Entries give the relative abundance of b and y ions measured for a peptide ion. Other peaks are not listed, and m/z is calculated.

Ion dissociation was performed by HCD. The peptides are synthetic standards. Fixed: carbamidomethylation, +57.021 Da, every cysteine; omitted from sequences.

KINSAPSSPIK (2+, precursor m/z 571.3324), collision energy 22
    m_z = 147.113, height = 33, id = y1
    m_z = 242.186, height = 34, id = b2
    m_z = 260.197, height = 2, id = y2
    m_z = 356.229, height = 9, id = b3
    m_z = 357.250, height = 22, id = y3
    m_z = 441.738, height = 5, id = b9^2+
    m_z = 443.261, height = 6, id = b4
    m_z = 444.282, height = 5, id = y4
    m_z = 498.280, height = 6, id = b10^2+
    m_z = 507.285, height = 13, id = y10^2+
    m_z = 514.298, height = 43, id = b5
    m_z = 628.366, height = 83, id = y6
    m_z = 698.383, height = 3, id = b7
    m_z = 699.404, height = 18, id = y7
    m_z = 785.415, height = 18, id = b8
    m_z = 786.436, height = 25, id = y8
    m_z = 900.479, height = 100, id = y9
    m_z = 995.552, height = 32, id = b10
    m_z = 1013.563, height = 82, id = y10

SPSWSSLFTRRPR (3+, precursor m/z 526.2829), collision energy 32
    m_z = 175.119, height = 5, id = y1
    m_z = 185.092, height = 21, id = b2
    m_z = 272.124, height = 5, id = b3
    m_z = 272.172, height = 2, id = y2
    m_z = 416.749, height = 1, id = y6^2+
    m_z = 428.273, height = 1, id = y3
    m_z = 473.291, height = 1, id = y7^2+
    m_z = 516.807, height = 9, id = y8^2+
    m_z = 560.323, height = 44, id = y9^2+
    m_z = 653.362, height = 46, id = y10^2+
    m_z = 696.878, height = 100, id = y11^2+
    m_z = 701.865, height = 4, id = b12^2+
    m_z = 745.405, height = 7, id = y12^2+

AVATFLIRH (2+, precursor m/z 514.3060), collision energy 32
    m_z = 156.077, height = 22, id = y1
    m_z = 171.113, height = 69, id = b2
    m_z = 242.150, height = 18, id = b3
    m_z = 269.677, height = 1, id = y4^2+
    m_z = 312.178, height = 14, id = y2
    m_z = 343.211, height = 15, id = y5^2+
    m_z = 393.735, height = 13, id = y6^2+
    m_z = 425.262, height = 28, id = y3
    m_z = 429.253, height = 19, id = y7^2+
    m_z = 436.771, height = 1, id = b8^2+
    m_z = 478.787, height = 4, id = y8^2+
    m_z = 490.266, height = 2, id = b5
    m_z = 538.346, height = 45, id = y4
    m_z = 603.350, height = 2, id = b6
    m_z = 685.414, height = 58, id = y5
    m_z = 786.462, height = 52, id = y6
    m_z = 857.499, height = 100, id = y7
    m_z = 872.535, height = 7, id = b8
    m_z = 956.568, height = 2, id = y8

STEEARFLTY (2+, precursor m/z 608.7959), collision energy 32
    m_z = 182.081, height = 79, id = y1
    m_z = 189.087, height = 36, id = b2
    m_z = 283.129, height = 73, id = y2
    m_z = 318.130, height = 5, id = b3
    m_z = 337.659, height = 3, id = b6^2+
    m_z = 396.213, height = 1, id = y3
    m_z = 411.193, height = 4, id = b7^2+
    m_z = 447.172, height = 4, id = b4
    m_z = 674.310, height = 26, id = b6
    m_z = 699.382, height = 21, id = y5
    m_z = 770.420, height = 59, id = y6
    m_z = 821.379, height = 37, id = b7
    m_z = 899.462, height = 73, id = y7
    m_z = 934.463, height = 63, id = b8
    m_z = 1028.505, height = 100, id = y8
    m_z = 1035.510, height = 33, id = b9
    m_z = 1129.552, height = 2, id = y9

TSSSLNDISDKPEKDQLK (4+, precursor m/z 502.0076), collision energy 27
    m_z = 147.113, height = 2, id = y1
    m_z = 189.087, height = 13, id = b2
    m_z = 260.197, height = 1, id = y2
    m_z = 329.194, height = 1, id = y8^3+
    m_z = 363.151, height = 3, id = b4
    m_z = 388.255, height = 2, id = y3
    m_z = 396.547, height = 3, id = y10^3+
    m_z = 429.240, height = 2, id = y7^2+
    m_z = 434.242, height = 5, id = y11^3+
    m_z = 472.584, height = 2, id = y12^3+
    m_z = 476.235, height = 4, id = b5
    m_z = 493.287, height = 12, id = y8^2+
    m_z = 503.282, height = 1, id = y4
    m_z = 510.598, height = 3, id = y13^3+
    m_z = 548.293, height = 5, id = y14^3+
    m_z = 550.801, height = 6, id = y9^2+
    m_z = 577.304, height = 6, id = y15^3+
    m_z = 590.278, height = 2, id = b6
    m_z = 594.317, height = 100, id = y10^2+
    m_z = 606.314, height = 25, id = y16^3+
    m_z = 631.377, height = 1, id = y5
    m_z = 635.325, height = 7, id = y17^3+
    m_z = 650.859, height = 21, id = y11^2+
    m_z = 705.305, height = 15, id = b7
    m_z = 708.372, height = 19, id = y12^2+
    m_z = 760.420, height = 1, id = y6
    m_z = 765.394, height = 19, id = y13^2+
    m_z = 821.936, height = 7, id = y14^2+
    m_z = 857.473, height = 9, id = y7
    m_z = 865.452, height = 4, id = y15^2+
    m_z = 908.968, height = 1, id = y16^2+
    m_z = 985.568, height = 1, id = y8

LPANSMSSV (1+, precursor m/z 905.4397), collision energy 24
    m_z = 211.144, height = 11, id = b2
    m_z = 282.181, height = 5, id = b3
    m_z = 292.150, height = 4, id = y3
    m_z = 396.224, height = 46, id = b4
    m_z = 423.191, height = 4, id = y4
    m_z = 483.256, height = 46, id = b5
    m_z = 510.223, height = 5, id = y5
    m_z = 614.297, height = 100, id = b6
    m_z = 624.266, height = 24, id = y6
    m_z = 695.303, height = 14, id = y7
    m_z = 701.329, height = 76, id = b7
    m_z = 788.361, height = 53, id = b8
    m_z = 792.356, height = 77, id = y8

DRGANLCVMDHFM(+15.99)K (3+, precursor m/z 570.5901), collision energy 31
    m_z = 147.113, height = 13, id = y1
    m_z = 200.601, height = 2, id = b4^2+
    m_z = 257.622, height = 3, id = b5^2+
    m_z = 272.135, height = 3, id = b2
    m_z = 289.641, height = 11, id = y4^2+
    m_z = 294.148, height = 13, id = y2
    m_z = 314.164, height = 43, id = b6^2+
    m_z = 347.155, height = 8, id = y5^2+
    m_z = 394.179, height = 10, id = b7^2+
    m_z = 400.194, height = 8, id = b4
    m_z = 412.675, height = 12, id = y6^2+
    m_z = 441.217, height = 18, id = y3
    m_z = 443.714, height = 3, id = b8^2+
    m_z = 462.209, height = 9, id = y7^2+
    m_z = 514.237, height = 100, id = b5
    m_z = 542.225, height = 9, id = y8^2+
    m_z = 578.276, height = 27, id = y4
    m_z = 598.767, height = 3, id = y9^2+
    m_z = 627.321, height = 96, id = b6
    m_z = 635.277, height = 23, id = b11^2+
    m_z = 693.302, height = 34, id = y5
    m_z = 708.811, height = 14, id = b12^2+
    m_z = 782.329, height = 20, id = b13^2+
    m_z = 787.352, height = 64, id = b7
    m_z = 824.343, height = 62, id = y6
    m_z = 886.420, height = 29, id = b8
    m_z = 923.411, height = 49, id = y7
    m_z = 1017.460, height = 2, id = b9
    m_z = 1083.442, height = 16, id = y8
    m_z = 1132.487, height = 16, id = b10

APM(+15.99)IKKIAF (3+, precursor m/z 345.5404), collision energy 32
    m_z = 166.086, height = 100, id = y1
    m_z = 237.123, height = 28, id = y2
    m_z = 399.749, height = 17, id = b7^2+
    m_z = 433.762, height = 7, id = y7^2+
    m_z = 478.302, height = 22, id = y4
    m_z = 482.288, height = 17, id = y8^2+
    m_z = 606.397, height = 18, id = y5
    m_z = 719.481, height = 13, id = y6